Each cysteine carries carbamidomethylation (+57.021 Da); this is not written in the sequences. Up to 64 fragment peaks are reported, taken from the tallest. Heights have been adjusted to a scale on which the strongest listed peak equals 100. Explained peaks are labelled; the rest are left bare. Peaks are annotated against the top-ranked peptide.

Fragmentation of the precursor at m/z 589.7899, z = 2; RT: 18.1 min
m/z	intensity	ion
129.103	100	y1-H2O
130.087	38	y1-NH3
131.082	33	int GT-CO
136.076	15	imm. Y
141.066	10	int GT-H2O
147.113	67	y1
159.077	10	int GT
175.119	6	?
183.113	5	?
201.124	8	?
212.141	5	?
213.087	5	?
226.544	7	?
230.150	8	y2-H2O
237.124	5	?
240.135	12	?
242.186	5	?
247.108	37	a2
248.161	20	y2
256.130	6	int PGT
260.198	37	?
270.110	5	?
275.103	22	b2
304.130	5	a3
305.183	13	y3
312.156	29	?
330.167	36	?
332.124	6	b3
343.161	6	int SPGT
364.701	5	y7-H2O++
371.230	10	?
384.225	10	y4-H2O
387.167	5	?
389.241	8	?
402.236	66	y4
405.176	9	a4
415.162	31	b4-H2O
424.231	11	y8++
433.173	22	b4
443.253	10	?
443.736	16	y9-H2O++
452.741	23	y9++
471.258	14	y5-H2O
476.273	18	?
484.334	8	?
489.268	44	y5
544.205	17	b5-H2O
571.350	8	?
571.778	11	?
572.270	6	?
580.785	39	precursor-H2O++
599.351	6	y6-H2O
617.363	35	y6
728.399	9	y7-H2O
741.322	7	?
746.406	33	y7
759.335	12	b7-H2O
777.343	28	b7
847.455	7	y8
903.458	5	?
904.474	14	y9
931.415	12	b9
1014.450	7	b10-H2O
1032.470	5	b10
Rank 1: [-17.0265]-QYGTEKSPGTK 0.99
Modifications: cyclisation to pyroglutamate on the N-terminus
Chemical formula: C51H79N13O19
Theoretical neutral mass: 1177.5615 Da
Error: +3.2 ppm
Matched intensity: 77%
Bond coverage: 9 of 10
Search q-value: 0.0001
Protein: NADH:ubiquinone oxidoreductase, NADH-binding (51 kD) subunit (Ferpe_1118, H9UCH6)
Protein's organism: Fervidobacterium pennivorans
Precursor neutral mass: 1177.565 Da

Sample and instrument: Source organism: Fervidobacterium pennivorans DSM 9078. Sample conditions: strain: DSM 9078; genome: CP003260. Proteins were subjected to digestion with trypsin. Run on Orbitrap Exploris 480.